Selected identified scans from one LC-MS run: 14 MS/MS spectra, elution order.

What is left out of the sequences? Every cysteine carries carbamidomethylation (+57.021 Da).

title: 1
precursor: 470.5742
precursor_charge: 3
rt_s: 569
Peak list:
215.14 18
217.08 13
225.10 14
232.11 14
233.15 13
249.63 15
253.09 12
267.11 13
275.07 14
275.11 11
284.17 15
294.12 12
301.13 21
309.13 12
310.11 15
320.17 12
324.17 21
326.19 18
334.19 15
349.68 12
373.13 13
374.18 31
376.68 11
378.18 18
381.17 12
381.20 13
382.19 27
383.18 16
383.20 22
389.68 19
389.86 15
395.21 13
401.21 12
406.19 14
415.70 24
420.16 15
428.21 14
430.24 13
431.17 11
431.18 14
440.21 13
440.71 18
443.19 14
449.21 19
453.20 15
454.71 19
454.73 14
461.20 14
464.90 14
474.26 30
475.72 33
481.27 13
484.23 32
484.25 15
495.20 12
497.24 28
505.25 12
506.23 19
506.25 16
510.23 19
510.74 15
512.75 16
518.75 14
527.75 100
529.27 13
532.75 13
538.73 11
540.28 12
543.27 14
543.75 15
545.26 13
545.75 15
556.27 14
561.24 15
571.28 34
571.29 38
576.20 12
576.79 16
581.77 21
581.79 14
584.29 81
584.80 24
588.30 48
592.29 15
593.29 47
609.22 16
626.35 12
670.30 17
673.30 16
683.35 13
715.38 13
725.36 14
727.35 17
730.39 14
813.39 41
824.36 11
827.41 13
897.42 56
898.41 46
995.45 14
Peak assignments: y3 (401.21); y7²⁺ (415.70); y8²⁺ (484.23); y9²⁺ (527.75); y10²⁺ (584.29); y10³⁺ (389.86); b9²⁺ (505.25); y3-H2O (383.20); y4-NH3 (540.28); y6-H2O (725.36); y7-NH3 (813.39); y8-NH3²⁺ (475.72); y9-H2O²⁺ (518.75); b10-NH3²⁺ (545.26); a2 (215.14); prec-NH3³⁺ (464.90); b10-NH3²⁺ iso1 (545.75)
ID: ELLSHSADRPER
Certainty: highly likely
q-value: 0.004
Residues whose order the peaks leave open: E1-L2, S6-R9, P10-R12

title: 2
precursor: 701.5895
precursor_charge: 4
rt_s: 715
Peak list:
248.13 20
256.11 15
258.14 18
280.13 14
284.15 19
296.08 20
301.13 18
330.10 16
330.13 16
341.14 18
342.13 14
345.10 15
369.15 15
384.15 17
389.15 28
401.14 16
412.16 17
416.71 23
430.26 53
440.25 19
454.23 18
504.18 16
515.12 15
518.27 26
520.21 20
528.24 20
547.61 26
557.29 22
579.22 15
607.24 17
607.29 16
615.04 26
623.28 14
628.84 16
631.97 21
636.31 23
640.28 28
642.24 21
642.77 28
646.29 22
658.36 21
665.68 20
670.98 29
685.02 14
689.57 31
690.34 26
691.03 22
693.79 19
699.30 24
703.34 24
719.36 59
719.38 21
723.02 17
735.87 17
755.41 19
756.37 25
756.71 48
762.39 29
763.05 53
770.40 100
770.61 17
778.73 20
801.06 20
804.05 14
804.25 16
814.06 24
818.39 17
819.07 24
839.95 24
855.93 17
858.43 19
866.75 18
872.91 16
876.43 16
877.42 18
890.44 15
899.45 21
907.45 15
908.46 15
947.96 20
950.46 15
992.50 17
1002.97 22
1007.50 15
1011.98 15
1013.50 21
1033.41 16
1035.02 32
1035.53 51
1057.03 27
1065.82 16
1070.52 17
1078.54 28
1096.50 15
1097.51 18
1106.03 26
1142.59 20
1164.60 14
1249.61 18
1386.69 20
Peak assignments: y4 (430.26); y7 (770.40); y8 (907.45); y8²⁺ (454.23); y19²⁺ (1035.02); y19³⁺ (690.34); y20²⁺ (1078.54); y20³⁺ (719.36); y21²⁺ (1142.59); y23³⁺ (819.07); b5 (520.21); y8-NH3 (890.44); y14-NH3²⁺ (762.39); y15-H2O²⁺ (839.95); b4-NH3 (389.15); b12-H2O²⁺ (623.28); y19²⁺ iso1 (1035.53)
ID: SNFGNQSPSTSRPQSAIHHPNEPSVK
Certainty: highly likely
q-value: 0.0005
Residues whose order the peaks leave open: S1-F3, G4-N5, P8-H18, P20-E22, P23-K26

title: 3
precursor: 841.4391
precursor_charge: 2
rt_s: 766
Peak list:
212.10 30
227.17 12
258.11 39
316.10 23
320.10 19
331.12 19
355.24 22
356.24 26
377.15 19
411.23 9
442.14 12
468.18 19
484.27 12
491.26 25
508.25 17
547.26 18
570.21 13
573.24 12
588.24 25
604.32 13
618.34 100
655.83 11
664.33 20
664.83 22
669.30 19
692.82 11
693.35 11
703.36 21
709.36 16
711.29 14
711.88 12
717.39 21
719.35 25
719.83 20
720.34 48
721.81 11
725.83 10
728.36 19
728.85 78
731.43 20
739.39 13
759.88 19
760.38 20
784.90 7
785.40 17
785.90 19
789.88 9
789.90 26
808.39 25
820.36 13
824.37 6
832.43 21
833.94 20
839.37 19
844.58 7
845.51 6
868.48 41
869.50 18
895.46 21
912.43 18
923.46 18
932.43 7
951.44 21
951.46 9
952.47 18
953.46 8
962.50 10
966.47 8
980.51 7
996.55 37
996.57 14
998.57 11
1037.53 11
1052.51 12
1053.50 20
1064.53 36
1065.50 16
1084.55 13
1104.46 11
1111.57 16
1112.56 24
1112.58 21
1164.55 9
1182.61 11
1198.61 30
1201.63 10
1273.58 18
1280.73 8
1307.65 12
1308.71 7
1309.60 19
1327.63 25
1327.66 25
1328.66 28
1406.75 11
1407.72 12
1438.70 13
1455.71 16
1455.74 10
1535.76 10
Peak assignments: y5 (618.34); y6 (731.43); y7 (868.48); y8 (996.55); y9 (1111.57); y10 (1198.61); y11 (1327.66); y11²⁺ (664.33); y12 (1455.71); y12²⁺ (728.36); y13²⁺ (784.90); b3 (355.24); b4 (484.27); b8 (951.46); b9 (1064.53); b11 (1307.65); b12 (1406.75); b13 (1535.76); y11-NH3²⁺ (655.83); y12-NH3 (1438.70); y12-H2O²⁺ (719.35); y12-NH3²⁺ (719.83); b6-NH3 (669.30); b13-NH3²⁺ (759.88); a8 (923.46); prec-H2O²⁺ (832.43); int. SDQH (468.18); b13-NH3²⁺ iso1 (760.38); y11 iso1 (1328.66)
ID: LIQESDQHLKDVEK
Certainty: almost certain
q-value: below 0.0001
Residues whose order the peaks leave open: K10-D11

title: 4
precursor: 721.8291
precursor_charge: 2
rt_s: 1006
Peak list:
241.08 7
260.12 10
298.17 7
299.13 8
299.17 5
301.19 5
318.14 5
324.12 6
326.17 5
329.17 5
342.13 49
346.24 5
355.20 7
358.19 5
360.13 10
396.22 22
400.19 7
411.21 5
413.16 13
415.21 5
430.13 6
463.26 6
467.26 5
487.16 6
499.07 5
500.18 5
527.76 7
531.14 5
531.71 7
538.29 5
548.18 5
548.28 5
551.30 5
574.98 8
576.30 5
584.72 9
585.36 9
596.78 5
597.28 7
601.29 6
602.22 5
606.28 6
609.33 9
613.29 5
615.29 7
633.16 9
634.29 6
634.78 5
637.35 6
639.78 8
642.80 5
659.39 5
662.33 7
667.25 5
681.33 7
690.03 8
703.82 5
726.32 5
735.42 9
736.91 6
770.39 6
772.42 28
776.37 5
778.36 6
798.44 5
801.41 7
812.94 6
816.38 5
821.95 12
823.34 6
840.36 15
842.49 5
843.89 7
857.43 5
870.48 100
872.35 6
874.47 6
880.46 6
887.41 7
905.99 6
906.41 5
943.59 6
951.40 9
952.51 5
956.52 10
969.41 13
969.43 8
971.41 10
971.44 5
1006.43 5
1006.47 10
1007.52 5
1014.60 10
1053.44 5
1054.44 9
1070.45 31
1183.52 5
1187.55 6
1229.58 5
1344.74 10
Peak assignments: y4 (597.28); y5 (726.32); y6 (840.36); y7 (969.41); y8 (1070.45); y9 (1183.52); y10²⁺ (642.80); b3 (260.12); y6-NH3 (823.34); y7-H2O (951.40); y8-NH3 (1053.44); y10-NH3²⁺ (634.29); b4-H2O (355.20)
ID: TGTLTENEM[Oxidation]QFR
Certainty: highly likely
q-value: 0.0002
Residues whose order the peaks leave open: T1-G2, M9-R12

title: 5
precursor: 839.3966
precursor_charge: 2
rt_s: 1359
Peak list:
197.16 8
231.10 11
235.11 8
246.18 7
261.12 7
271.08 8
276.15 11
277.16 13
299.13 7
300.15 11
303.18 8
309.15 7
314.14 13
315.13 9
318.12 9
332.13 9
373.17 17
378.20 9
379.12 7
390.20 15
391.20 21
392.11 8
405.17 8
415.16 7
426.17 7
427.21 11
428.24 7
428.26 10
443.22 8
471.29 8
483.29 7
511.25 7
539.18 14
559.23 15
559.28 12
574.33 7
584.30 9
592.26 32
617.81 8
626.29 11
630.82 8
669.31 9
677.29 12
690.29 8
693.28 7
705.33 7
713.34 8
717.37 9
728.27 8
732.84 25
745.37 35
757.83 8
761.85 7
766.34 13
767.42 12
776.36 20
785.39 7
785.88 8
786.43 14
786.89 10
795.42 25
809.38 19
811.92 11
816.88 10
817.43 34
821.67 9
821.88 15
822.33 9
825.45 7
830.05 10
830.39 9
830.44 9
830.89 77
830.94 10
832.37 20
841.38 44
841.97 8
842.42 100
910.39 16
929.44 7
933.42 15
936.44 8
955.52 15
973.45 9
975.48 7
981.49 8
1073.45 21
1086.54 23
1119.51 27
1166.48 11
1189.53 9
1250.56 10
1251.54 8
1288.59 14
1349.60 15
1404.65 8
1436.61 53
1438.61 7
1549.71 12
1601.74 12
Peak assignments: y2 (276.15); y3 (390.20); y5 (592.26); y6 (705.33); y8 (933.42); y9 (1119.51); y10 (1250.56); y11²⁺ (690.29); y12 (1436.61); y13 (1549.71); b4 (428.24); b6 (745.37); b8 (973.45); b9 (1086.54); b11 (1288.59); b13²⁺ (766.34); y3-NH3 (373.17); b13-NH3²⁺ (757.83); a6 (717.37); prec-H2O²⁺ (830.39); prec-NH3²⁺ (830.89)
ID: KLGEMWNNLSDNEK
Certainty: almost certain
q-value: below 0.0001
Residues whose order the peaks leave open: S10-D11

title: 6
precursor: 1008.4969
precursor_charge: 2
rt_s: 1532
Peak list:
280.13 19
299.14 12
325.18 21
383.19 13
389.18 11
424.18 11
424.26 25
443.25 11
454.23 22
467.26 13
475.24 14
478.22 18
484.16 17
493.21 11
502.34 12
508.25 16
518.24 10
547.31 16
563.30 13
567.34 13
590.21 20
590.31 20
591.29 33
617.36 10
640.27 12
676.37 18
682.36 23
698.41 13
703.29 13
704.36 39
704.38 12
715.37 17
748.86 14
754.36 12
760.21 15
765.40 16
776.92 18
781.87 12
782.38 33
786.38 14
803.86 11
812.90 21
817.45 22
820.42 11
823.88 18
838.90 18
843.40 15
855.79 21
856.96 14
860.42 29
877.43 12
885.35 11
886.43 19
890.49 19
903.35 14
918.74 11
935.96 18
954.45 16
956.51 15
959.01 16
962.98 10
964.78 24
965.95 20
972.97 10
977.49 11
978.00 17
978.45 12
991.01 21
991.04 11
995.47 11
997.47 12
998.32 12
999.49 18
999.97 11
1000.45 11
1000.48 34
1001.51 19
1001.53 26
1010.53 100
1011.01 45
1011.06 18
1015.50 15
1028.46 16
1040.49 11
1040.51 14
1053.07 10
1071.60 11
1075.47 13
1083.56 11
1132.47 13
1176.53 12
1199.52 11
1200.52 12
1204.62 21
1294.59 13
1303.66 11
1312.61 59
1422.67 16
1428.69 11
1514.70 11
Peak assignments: y4 (547.31); y10 (1199.52); y11 (1312.61); y13²⁺ (781.87); y17²⁺ (972.97); b5 (454.23); b6 (591.29); b7 (704.38); b8 (817.45); b9 (977.49); y11-H2O (1294.59); b3-H2O (280.13); prec-H2O²⁺ (999.49); prec-NH3²⁺ (999.97); y10 iso1 (1200.52)
ID: APEGVHLICYSQGGLVCR
Certainty: highly likely
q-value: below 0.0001
Residues whose order the peaks leave open: P2-V5, Y10-G14, L15-R18

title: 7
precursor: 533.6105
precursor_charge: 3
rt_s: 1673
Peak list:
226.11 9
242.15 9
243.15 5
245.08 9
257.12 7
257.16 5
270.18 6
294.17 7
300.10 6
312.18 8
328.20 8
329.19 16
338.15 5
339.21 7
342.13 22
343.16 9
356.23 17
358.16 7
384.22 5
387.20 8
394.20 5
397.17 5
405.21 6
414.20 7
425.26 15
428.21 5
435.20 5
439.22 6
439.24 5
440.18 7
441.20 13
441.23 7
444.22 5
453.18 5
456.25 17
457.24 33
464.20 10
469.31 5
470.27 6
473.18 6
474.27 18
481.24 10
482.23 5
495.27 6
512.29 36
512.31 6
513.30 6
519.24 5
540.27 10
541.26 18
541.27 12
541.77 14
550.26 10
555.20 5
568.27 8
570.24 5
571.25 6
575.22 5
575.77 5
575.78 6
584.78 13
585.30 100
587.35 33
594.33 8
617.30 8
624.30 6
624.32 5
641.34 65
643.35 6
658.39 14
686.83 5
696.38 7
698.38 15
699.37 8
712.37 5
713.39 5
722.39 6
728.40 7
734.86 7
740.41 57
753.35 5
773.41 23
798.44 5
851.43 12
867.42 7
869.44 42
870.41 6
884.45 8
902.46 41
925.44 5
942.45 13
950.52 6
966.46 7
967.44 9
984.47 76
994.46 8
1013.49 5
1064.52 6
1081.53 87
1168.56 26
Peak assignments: y2 (312.18); y3 (425.26); y4 (512.29); y5 (641.34); y6 (740.41); y7 (869.44); y8 (984.47); y9 (1081.53); y9²⁺ (541.27); y10 (1168.56); y10²⁺ (584.78); y12²⁺ (686.83); y2-H2O (294.17); y4-NH3 (495.27); y5-NH3 (624.32); y6-H2O (722.39); y7-H2O (851.43); y8-H2O (966.46); y8-NH3 (967.44); y10-H2O²⁺ (575.78); y13-NH3²⁺ (734.86); b7-H2O (712.37); int. PDE (342.13); int. EVE (358.16); int. IGFS (405.21); int. PDEV (441.20); int. PDEVE (570.24); y9²⁺ iso1 (541.77)
ID: IIGFSPDEVESIHR
Certainty: almost certain
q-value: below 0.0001
Residues whose order the peaks leave open: G3-F4, H13-R14
Probable second peptide in the scan: NKLNDLEDALQQAK, charge 3, m/z 533.94; its peaks: b2 (243.15); b3 (356.23); b4 (470.27); y4 (474.27); b5 (585.30); y6 (658.39); b6 (698.38); y7 (773.41); y8 (902.46); b8 (942.45); b9 (1013.49)

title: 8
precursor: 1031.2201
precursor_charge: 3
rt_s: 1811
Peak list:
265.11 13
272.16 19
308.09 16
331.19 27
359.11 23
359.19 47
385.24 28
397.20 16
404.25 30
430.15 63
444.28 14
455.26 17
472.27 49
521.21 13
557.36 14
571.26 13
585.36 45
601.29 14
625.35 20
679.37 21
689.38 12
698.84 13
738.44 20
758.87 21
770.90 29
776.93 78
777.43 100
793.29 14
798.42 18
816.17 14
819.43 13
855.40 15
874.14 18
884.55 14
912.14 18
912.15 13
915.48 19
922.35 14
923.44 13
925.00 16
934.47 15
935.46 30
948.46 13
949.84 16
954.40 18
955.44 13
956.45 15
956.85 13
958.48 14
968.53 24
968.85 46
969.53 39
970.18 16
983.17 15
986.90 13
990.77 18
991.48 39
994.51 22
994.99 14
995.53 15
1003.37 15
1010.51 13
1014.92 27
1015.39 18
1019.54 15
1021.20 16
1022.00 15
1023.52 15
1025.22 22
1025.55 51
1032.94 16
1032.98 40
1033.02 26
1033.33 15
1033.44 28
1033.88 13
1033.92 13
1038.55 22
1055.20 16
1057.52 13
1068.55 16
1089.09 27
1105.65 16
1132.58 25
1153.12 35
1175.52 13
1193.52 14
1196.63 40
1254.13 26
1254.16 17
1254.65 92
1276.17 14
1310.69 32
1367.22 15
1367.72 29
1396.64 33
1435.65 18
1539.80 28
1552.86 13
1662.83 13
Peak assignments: y8 (884.55); y14 (1552.86); y14²⁺ (776.93); y19²⁺ (1038.55); y20²⁺ (1089.09); y22²⁺ (1153.12); y23²⁺ (1196.63); y24²⁺ (1254.16); y25²⁺ (1310.69); y28³⁺ (968.53); b4 (359.19); b5 (472.27); b6 (585.36); b10 (915.48); b13 (1254.65); b16 (1539.80); b20²⁺ (994.51); b27²⁺ (1367.22); a5 (444.28); prec-H2O³⁺ (1025.22); prec-NH3³⁺ (1025.55); int. TGLI (385.24); y14²⁺ iso1 (777.43); b27²⁺ iso1 (1367.72)
ID: STGLILDSGATHTTAIPVHDGYVLQQGIVK
Certainty: highly likely
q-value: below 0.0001
Residues whose order the peaks leave open: S1-T2, G3-L4, G9-A10, H12-T13, T14-I16, P17-D20, G21-Y22, V23-G27, I28-K30

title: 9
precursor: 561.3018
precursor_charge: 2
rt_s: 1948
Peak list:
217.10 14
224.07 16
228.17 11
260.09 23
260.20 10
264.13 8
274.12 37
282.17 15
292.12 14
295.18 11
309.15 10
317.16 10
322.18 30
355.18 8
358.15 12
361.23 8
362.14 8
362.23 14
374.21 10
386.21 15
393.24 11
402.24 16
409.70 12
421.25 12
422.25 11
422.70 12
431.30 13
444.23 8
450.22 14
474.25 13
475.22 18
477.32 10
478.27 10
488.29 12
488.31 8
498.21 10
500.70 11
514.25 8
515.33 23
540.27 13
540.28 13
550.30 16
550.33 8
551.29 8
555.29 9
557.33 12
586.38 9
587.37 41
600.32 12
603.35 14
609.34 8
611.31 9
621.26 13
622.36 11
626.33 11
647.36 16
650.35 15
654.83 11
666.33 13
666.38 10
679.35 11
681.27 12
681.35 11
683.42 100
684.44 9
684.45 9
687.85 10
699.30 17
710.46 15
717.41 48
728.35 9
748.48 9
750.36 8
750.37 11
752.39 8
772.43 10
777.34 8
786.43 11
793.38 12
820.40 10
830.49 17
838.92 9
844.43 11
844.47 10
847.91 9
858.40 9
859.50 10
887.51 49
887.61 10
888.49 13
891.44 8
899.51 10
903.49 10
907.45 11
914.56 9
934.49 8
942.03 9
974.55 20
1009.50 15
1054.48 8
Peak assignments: y3 (402.24); y4 (515.33); y6 (683.42); y7 (830.49); y8 (887.51); y9 (974.55); b3 (292.12); b2-H2O (217.10); b3-H2O (274.12); a3 (264.13)
ID: FSGFPALINR
Certainty: almost certain
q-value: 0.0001
Residues whose order the peaks leave open: P5-A6, I8-R10

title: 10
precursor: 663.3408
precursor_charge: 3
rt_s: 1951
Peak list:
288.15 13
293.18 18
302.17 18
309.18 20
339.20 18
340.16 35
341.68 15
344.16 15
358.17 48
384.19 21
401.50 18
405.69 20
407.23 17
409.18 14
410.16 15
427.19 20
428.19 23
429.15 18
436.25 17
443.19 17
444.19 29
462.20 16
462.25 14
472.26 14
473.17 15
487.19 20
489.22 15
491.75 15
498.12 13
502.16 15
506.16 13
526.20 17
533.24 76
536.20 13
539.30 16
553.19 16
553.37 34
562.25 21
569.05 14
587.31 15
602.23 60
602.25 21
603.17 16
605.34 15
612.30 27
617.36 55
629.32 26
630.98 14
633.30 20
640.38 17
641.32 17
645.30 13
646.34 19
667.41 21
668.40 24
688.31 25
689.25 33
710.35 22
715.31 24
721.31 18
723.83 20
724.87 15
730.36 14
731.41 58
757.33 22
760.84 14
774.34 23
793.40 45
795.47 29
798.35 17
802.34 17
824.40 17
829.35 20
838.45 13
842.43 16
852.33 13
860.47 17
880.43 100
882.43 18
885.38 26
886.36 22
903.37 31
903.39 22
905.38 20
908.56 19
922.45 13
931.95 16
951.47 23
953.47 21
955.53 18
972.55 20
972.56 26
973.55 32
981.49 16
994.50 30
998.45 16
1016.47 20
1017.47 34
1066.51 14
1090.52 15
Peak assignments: y3 (407.23); y5 (617.36); y5²⁺ (309.18); y6 (731.41); y8 (972.55); b3 (302.17); b6 (641.32); b8 (903.39); b9 (1016.47); y5-CH4SO (553.37); y6-CH4SO (667.41); y7-CH4SO (795.47); y7-NH3 (842.43); y8-NH3 (955.53); b8-H2O (885.38); b8-NH3 (886.36); b9-H2O (998.45); prec²⁺ (994.50)
ID: TISPQNM[Oxidation]DILQNPLM[Oxidation]IK
Certainty: highly likely
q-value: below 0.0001
Residues whose order the peaks leave open: T1-S3, P4-N6, M7-D8, L10-Q11, P13-L14, M15-K17

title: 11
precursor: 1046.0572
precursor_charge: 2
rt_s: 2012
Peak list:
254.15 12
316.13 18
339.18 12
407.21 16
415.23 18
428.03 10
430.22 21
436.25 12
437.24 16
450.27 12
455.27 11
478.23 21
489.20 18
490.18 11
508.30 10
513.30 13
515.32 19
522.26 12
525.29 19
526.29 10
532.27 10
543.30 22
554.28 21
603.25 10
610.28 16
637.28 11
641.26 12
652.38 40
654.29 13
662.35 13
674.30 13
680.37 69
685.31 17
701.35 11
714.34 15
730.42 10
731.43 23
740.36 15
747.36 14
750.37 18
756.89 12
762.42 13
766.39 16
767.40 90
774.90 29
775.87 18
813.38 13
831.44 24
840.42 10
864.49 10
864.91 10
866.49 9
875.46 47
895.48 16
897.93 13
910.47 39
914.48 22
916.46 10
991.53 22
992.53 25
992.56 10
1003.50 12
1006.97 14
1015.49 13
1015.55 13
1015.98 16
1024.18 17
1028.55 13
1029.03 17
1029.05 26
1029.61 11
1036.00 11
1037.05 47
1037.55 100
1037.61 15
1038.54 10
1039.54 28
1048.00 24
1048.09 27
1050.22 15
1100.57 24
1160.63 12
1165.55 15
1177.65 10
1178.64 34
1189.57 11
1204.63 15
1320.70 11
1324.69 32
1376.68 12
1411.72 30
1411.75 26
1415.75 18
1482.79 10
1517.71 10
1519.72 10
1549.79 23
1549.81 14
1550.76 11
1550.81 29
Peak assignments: y7 (730.42); y9 (991.53); y11 (1177.65); y12 (1324.69); y13 (1411.72); y14²⁺ (774.90); y15²⁺ (831.44); y17²⁺ (910.47); b5 (430.22); b6 (543.30); b7 (680.37); b8 (767.40); b9 (914.48); b11 (1100.57); b15²⁺ (766.39); y4-NH3 (415.23); b3-H2O (254.15); b7-H2O (662.35); b14-NH3²⁺ (701.35); a6 (515.32); a7 (652.38); prec-H2O²⁺ (1037.05); prec-NH3²⁺ (1037.55)
ID: GTLASIHSFSVNFGIQSAVR
Certainty: highly likely
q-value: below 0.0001
Residues whose order the peaks leave open: G1-L3, A4-S5, S10-V11, N12-F13, G14-I15, Q16-R20

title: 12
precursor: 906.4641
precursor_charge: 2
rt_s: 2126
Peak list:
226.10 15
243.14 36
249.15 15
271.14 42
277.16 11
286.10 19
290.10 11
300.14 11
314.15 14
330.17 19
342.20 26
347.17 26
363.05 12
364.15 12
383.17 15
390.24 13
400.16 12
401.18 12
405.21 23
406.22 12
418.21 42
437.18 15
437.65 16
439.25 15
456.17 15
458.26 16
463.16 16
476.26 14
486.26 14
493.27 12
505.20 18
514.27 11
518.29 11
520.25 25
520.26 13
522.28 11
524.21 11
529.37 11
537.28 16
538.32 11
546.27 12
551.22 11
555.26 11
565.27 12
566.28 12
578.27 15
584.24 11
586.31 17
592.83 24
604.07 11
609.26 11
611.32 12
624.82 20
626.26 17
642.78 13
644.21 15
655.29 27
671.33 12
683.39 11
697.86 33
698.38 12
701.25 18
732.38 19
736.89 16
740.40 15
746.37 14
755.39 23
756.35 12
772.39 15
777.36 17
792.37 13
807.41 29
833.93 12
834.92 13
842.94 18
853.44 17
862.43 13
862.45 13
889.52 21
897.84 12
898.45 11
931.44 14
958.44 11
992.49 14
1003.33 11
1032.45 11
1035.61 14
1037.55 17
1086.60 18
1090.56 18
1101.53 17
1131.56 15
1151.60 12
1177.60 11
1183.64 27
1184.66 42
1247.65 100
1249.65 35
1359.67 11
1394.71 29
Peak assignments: y5 (529.37); y8 (889.52); y11 (1247.65); y12 (1394.71); y12²⁺ (697.86); b3 (271.14); b4 (418.21); b5 (565.27); y10-CH4SO (1086.60); y11-CH4SO (1183.64); y15-NH3²⁺ (862.43); b4-NH3 (401.18); a3 (243.14); a5 (537.28); int. QAF (347.17)
ID: AQAFFPNM[Oxidation]VNM[Oxidation]LVLGK
Certainty: highly likely
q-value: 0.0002
Residues whose order the peaks leave open: A1-A3, P6-M8, V9-M11, L12-K16

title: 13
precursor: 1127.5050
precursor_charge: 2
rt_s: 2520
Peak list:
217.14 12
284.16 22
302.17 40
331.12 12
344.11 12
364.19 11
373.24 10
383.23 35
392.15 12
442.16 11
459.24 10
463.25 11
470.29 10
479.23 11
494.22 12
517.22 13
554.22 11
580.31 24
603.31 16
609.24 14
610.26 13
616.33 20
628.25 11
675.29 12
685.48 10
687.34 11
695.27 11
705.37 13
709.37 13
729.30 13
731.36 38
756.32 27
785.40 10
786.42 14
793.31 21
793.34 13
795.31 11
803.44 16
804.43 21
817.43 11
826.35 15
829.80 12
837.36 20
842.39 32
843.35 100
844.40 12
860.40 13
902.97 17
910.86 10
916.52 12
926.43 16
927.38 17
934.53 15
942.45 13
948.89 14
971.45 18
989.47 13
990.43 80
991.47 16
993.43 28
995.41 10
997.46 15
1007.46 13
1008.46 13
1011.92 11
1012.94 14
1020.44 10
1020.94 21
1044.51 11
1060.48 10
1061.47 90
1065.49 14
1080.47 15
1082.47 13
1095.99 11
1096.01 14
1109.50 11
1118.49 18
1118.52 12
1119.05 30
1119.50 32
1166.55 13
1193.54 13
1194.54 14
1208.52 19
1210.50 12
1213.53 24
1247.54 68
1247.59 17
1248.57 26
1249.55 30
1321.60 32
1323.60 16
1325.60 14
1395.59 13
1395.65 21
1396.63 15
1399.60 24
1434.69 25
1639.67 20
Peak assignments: y4 (494.22); y6 (756.32); y7 (843.35); y8 (990.43); y9 (1061.47); y10 (1247.54); y15²⁺ (927.38); y17²⁺ (1020.44); b3 (302.17); b6 (616.33); b7 (731.36); b8 (860.40); b9 (1007.46); b10 (1193.54); y8-CH4SO (926.43); y9-CH4SO (997.46); y17-NH3²⁺ (1011.92); b3-H2O (284.16); b4-H2O (383.23); b8-H2O (842.39); b9-H2O (989.47); prec-H2O²⁺ (1118.49); int. SQD (331.12); b9 iso1 (1008.46); y17²⁺ iso1 (1020.94); b10 iso1 (1194.54)
ID: TLSVSQDEFWAFSFDEM[Oxidation]AK
Certainty: almost certain
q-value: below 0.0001
Residues whose order the peaks leave open: T1-L2, S5-Q6, F14-D15, E16-K19
Probable second peptide in the scan: SIYVSATVILQSGSDMVEAER, charge 2, m/z 1128.06; its peaks: b3 (364.19); b4 (463.25); y9 (993.43); y12 (1321.60); y13 (1434.69)

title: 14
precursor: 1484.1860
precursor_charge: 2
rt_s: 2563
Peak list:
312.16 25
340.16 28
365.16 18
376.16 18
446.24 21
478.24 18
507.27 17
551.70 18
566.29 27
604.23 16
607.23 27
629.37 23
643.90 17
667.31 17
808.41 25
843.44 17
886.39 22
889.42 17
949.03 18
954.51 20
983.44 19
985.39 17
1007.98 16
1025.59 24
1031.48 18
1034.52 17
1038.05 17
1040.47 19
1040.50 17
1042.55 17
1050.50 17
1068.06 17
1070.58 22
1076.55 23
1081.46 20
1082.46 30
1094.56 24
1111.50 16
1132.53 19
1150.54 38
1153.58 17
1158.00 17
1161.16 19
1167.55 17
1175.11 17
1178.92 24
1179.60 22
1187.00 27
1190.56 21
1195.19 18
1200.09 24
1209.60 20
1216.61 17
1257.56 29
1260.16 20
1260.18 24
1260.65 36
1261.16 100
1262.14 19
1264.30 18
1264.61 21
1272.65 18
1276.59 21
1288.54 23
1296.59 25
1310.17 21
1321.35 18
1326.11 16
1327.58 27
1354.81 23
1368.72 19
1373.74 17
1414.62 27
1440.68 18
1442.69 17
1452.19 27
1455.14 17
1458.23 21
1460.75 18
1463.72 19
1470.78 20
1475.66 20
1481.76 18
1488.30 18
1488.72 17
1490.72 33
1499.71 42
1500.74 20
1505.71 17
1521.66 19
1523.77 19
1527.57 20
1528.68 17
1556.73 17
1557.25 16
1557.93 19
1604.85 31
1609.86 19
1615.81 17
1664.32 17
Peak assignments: y4 (478.24); y8 (983.44); y9 (1040.50); y10 (1111.50); y12 (1327.58); y13 (1440.68); b3 (340.16); b12 (1414.62); a3 (312.16); prec-NH3²⁺ (1475.66)
ID: [Gln->pyro-Glu]-QVEVDAQQCMLEILDTAGTEQFTAMR
Certainty: highly likely
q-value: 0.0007
Residues whose order the peaks leave open: Q1-E3, V4-E12, D15-T16, T19-F22, T23-R26

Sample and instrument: Species of origin: Mus musculus. The sample: material: spleen macrophages; health: beta-thalassemia; genotype: Hbbth3/+ (heterozygous beta1/beta2 globin deletion). The proteins were cleaved with trypsin. The instrument in this experiment was timsTOF Pro 2.